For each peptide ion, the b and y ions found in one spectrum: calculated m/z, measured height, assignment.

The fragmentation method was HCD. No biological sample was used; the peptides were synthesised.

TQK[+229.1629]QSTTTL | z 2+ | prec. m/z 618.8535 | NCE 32
132.10 : 11 y1+
230.11 : 55 b2+
233.15 : 100 y2+
334.20 : 20 y3+
358.22 : 25 b4++
401.73 : 22 b5++
435.24 : 15 y4+
452.26 : 13 b6++
502.78 : 8 b7++
553.31 : 9 b8++
587.37 : 58 b3+
715.43 : 64 b4+
802.46 : 57 b5+
903.51 : 64 b6+
1004.56 : 30 b7+
1007.59 : 37 y7+

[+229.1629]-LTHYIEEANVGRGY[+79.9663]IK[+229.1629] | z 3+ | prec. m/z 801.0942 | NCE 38
291.18 : 18 b3++
343.25 : 100 b1+
372.72 : 31 b4++
376.28 : 97 y1+
429.26 : 16 b5++
444.30 : 60 b2+
473.26 : 13 y5++
489.36 : 27 y2+
493.78 : 36 b6++
501.77 : 34 y6++
551.30 : 20 y7++
558.30 : 36 b7++
581.36 : 81 b3+
593.82 : 33 b8++
608.33 : 12 y8++
643.84 : 30 y9++
650.84 : 29 b9++
700.37 : 19 b10++
708.37 : 21 y10++
732.39 : 10 y3+
744.42 : 58 b4+
789.41 : 78 y4+
806.94 : 19 b12++
829.43 : 39 y12++
857.51 : 31 b5+
910.96 : 42 y13++
956.96 : 8 b14++
979.49 : 28 y14++
986.55 : 27 b6+
1002.53 : 10 y6+
1013.50 : 8 b15++
1030.01 : 26 y15++
1115.59 : 32 b7+
1300.67 : 10 b9+

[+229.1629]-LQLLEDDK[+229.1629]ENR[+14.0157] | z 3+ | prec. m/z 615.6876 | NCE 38
189.13 : 50 y1+
303.18 : 44 y2+
343.25 : 49 b1+
395.24 : 100 y4++
452.76 : 87 y5++
471.31 : 56 b2+
510.27 : 23 y6++
584.40 : 57 b3+
631.33 : 22 y8++
687.87 : 18 y9++
697.48 : 20 b4+
707.42 : 10 b8++
751.90 : 29 y10++
771.94 : 33 b9++
789.48 : 9 y4+
826.52 : 17 b5+
828.96 : 35 b10++
904.50 : 8 y5+
941.55 : 33 b6+
1056.58 : 32 b7+
1261.66 : 6 y8+

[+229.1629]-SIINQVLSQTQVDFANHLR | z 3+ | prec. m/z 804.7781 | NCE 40
175.12 : 16 y1+
288.20 : 6 y2+
317.20 : 11 b1+
379.21 : 5 y6++
425.26 : 8 y3+
430.29 : 64 b2+
436.72 : 2 y7++
539.30 : 8 y4+
543.37 : 61 b3+
610.34 : 12 y5+
657.41 : 48 b4+
757.41 : 43 y6+
785.47 : 100 b5+
872.44 : 33 y7+
884.54 : 41 b6+
971.51 : 23 y8+
997.62 : 17 b7+
1084.66 : 5 b8+
1099.56 : 19 y9+
1200.61 : 23 y10+
1328.67 : 7 y11+
1415.70 : 21 y12+
1528.79 : 10 y13+

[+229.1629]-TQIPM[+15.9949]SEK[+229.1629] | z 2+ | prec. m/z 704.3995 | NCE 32
331.22 : 23 b1+
376.28 : 24 y1+
418.72 : 5 y5++
459.28 : 62 b2+
505.32 : 8 y2+
572.36 : 100 b3+
592.35 : 10 y3+
739.39 : 2 y4+
816.45 : 2 b5+
836.44 : 69 y5+
903.48 : 1 b6+
949.52 : 7 y6+
1032.52 : 6 b7+
1077.58 : 6 y7+

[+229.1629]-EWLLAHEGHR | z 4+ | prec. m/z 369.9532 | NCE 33
175.12 : 38 y1+
212.44 : 1 y5+++
312.18 : 5 y2+
318.15 : 99 y5++
353.67 : 43 y6++
359.21 : 100 b1+
369.20 : 50 y3+
410.21 : 23 y7++
466.76 : 3 y8++
498.24 : 67 y4+
545.29 : 55 b2+
635.30 : 18 y5+
658.38 : 9 b3+
706.34 : 12 y6+

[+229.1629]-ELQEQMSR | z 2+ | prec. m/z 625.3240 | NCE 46
175.12 : 100 y1+
262.15 : 16 y2+
359.21 : 91 b1+
393.19 : 12 y3+
472.30 : 74 b2+
521.25 : 24 y4+
600.36 : 79 b3+
650.29 : 10 y5+
729.40 : 58 b4+
778.35 : 9 y6+
857.46 : 21 b5+
891.44 : 25 y7+

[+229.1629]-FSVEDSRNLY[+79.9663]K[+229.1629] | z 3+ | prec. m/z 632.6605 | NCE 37
366.70 : 3 y3++
376.28 : 16 y1+
377.24 : 11 b1+
423.72 : 1 y4++
464.27 : 8 b2+
501.77 : 3 y5++
525.77 : 11 b7++
545.29 : 100 y6++
563.34 : 9 b3+
582.80 : 4 b8++
602.80 : 5 y7++
619.31 : 13 y2+
639.34 : 2 b9++
692.38 : 8 b4+
716.86 : 1 y9++
732.39 : 6 y3+
760.37 : 4 y10++
807.41 : 41 b5+
846.43 : 6 y4+
894.44 : 2 b6+

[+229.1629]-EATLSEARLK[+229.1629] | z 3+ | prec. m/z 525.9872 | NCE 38
323.23 : 2 y3++
358.75 : 100 y4++
359.21 : 9 b1+
376.28 : 30 y1+
423.27 : 2 y5++
430.25 : 8 b2+
466.79 : 2 y6++
489.36 : 27 y2+
523.33 : 3 y7++
531.30 : 21 b3+
544.30 : 12 b8++
573.86 : 4 y8++
600.84 : 1 b9++
609.37 : 14 y9++
644.38 : 12 b4+
731.41 : 9 b5+
860.46 : 13 b6+
931.49 : 2 b7+
932.57 : 1 y6+

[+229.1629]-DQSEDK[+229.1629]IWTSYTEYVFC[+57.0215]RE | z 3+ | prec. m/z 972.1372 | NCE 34
148.06 : 8 y1+
304.16 : 6 y2+
345.20 : 100 b1+
464.19 : 10 y3+
473.26 : 17 b2+
560.29 : 10 b3+
581.31 : 83 b6++
611.26 : 18 y4+
637.85 : 91 b7++
689.33 : 17 b4+
710.33 : 9 y5+
730.89 : 58 b8++
781.42 : 26 b9++
804.36 : 97 b5+
824.93 : 25 b10++
873.39 : 44 y6+
906.46 : 21 b11++
956.99 : 18 b12++
1002.43 : 13 y7+
1021.51 : 53 b13++
1056.03 : 60 y14++
1103.04 : 36 b14++
1103.48 : 38 y8+
1152.58 : 12 b15++
1266.55 : 12 y9+
1353.58 : 27 y10+
1454.63 : 26 y11+
1640.70 : 23 y12+

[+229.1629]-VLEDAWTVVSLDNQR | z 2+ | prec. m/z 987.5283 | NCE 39
175.12 : 44 y1+
329.24 : 81 b1+
417.22 : 100 y3+
442.32 : 31 b2+
571.37 : 30 b3+
686.39 : 91 b4+
732.36 : 18 y6+
757.43 : 45 b5+
831.43 : 18 y7+
930.50 : 17 y8+
943.51 : 24 b6+
1031.55 : 24 y9+
1044.56 : 21 b7+
1143.62 : 17 b8+
1217.63 : 17 y10+
1242.69 : 10 b9+
1288.66 : 43 y11+
1403.69 : 11 y12+
1645.82 : 21 y14+

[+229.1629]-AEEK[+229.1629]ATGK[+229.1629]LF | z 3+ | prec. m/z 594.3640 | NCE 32
166.09 : 15 y1+
301.21 : 35 b1+
430.25 : 49 b2+
458.78 : 46 b4++
494.30 : 62 b5++
544.82 : 47 b6++
559.29 : 54 b3+
573.33 : 17 b7++
611.90 : 100 y7++
676.42 : 81 y8++
693.45 : 61 y4+
740.94 : 86 y9++
794.50 : 53 y5+
865.53 : 42 y6+
916.55 : 10 b4+

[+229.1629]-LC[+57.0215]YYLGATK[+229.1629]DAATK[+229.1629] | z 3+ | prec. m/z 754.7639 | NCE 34
343.25 : 79 b1+
376.28 : 62 y1+
477.32 : 33 y2+
503.28 : 40 b2+
546.34 : 25 y6++
548.36 : 27 y3+
596.87 : 33 y7++
619.40 : 96 y4+
632.39 : 17 y8++
660.90 : 60 y9++
666.35 : 31 b3+
717.44 : 44 y10++
734.42 : 46 y5+
764.93 : 31 b9++
798.97 : 40 y11++
822.45 : 100 b10++
829.41 : 35 b4+
857.97 : 21 b11++
880.50 : 25 y12++
893.48 : 25 b12++
942.50 : 25 b5+
944.01 : 8 b13++
960.52 : 62 y13++
999.52 : 10 b6+
1070.55 : 10 b7+
1192.73 : 4 y7+
1320.79 : 8 y9+